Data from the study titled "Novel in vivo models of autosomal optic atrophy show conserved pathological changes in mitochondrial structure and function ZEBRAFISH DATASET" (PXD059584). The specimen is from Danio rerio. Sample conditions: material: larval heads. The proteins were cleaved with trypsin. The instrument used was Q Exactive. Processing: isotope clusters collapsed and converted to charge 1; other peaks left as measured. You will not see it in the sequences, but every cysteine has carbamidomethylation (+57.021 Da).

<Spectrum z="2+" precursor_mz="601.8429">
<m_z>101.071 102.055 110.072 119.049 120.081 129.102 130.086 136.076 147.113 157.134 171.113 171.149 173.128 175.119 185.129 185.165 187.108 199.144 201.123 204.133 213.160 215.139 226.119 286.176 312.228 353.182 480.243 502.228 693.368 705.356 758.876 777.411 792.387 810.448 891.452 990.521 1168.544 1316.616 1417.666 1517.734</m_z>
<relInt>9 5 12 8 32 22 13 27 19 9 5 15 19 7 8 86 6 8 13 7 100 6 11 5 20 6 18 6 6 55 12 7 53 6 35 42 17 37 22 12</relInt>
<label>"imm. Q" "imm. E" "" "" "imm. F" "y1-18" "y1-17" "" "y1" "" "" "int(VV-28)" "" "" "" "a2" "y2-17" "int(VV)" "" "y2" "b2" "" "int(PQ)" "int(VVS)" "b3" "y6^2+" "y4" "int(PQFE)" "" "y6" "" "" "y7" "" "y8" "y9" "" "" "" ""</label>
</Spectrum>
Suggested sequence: VLVVSPQFEGK (prob. 99%)
Mods: none | Monoisotopic mass: 1201.6707 Da | Bond coverage: 7 of 10 | Species: Danio rerio | Residues the ladder does not order: V1-L2, P6-Q7, F8-E9